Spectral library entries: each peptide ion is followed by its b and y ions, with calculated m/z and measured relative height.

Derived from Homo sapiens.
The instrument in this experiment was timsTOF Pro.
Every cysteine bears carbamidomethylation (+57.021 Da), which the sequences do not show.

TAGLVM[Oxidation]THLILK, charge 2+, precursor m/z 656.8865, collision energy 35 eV
230.114 [5396] "b3"
343.198 [10000] "b4"
373.281 [4365] "y3"
442.266 [6748] "b5"
486.365 [1825] "y4"
623.424 [4126] "y5"
724.472 [4048] "y6"
871.507 [1984] "y7"
940.492 [1587] "b9"
970.575 [793] "y8"
1053.576 [793] "b10"
1140.681 [793] "y10"

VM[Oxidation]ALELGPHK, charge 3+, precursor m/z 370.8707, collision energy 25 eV
247.111 [3596] "b2"
284.172 [10000] "y2"
318.148 [5181] "b3"
381.224 [3596] "y3"
431.232 [1511] "b4"
438.246 [5757] "y4"
506.268 [1942] "y9^2"
551.330 [9062] "y5"
560.275 [5825] "b5"
680.373 [3311] "y6"
793.457 [2878] "y7"

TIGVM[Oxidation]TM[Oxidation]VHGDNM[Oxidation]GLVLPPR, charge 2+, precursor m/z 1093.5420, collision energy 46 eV
272.172 [10000] "y2"
369.224 [6284] "y3"
482.309 [6665] "y4"
865.416 [8462] "b8"
1012.561 [5127] "y9"
1174.523 [6025] "b11"
1184.609 [3206] "y11"

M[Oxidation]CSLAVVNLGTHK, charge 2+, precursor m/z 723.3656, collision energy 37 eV
284.172 [5000] "y2"
308.073 [9614] "b2"
385.219 [2115] "y3"
395.105 [5000] "b3"
442.241 [3525] "y4"
508.189 [3398] "b4"
555.325 [1410] "y5"
579.227 [7178] "b5"
669.368 [10000] "y6"
678.295 [4167] "b6"
768.436 [8525] "y7"
777.363 [641] "b7"
867.505 [5386] "y8"
938.542 [8784] "y9"
1004.490 [1603] "b9"
1051.626 [4038] "y10"
1138.658 [2886] "y11"

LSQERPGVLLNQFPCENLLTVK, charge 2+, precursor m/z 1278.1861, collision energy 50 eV
246.181 [7817] "y2"
460.313 [5820] "y4"
614.326 [9453] "b5"
687.440 [2000] "y6"
980.552 [10000] "b9"
1093.636 [2181] "b10"
1482.806 [2181] "b13"
1575.820 [5820] "y13"

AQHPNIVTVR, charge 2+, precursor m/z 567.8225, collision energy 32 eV
337.162 [3457] "b3"
375.235 [801] "y3"
434.215 [1083] "b4"
474.303 [1603] "y4"
548.258 [504] "b5"
587.388 [1454] "y5"
661.342 [608] "b6"
701.430 [2151] "y6"
760.410 [415] "b7"
798.483 [10000] "y7"
935.542 [1632] "y8"

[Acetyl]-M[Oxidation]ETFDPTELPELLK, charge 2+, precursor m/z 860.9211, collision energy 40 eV
190.053 [3196] "b1"
260.197 [3906] "y2"
319.096 [6274] "b2"
373.281 [5029] "y3"
420.144 [6807] "b3"
502.324 [592] "y4"
567.212 [2485] "b4"
599.376 [10000] "y5"
682.239 [3254] "b5"
712.460 [5679] "y6"
779.292 [2190] "b6"
841.503 [710] "y7"
1009.382 [3965] "b8"
1039.603 [8047] "y9"
1154.630 [2900] "y10"
1301.699 [5146] "y11"
1402.746 [651] "y12"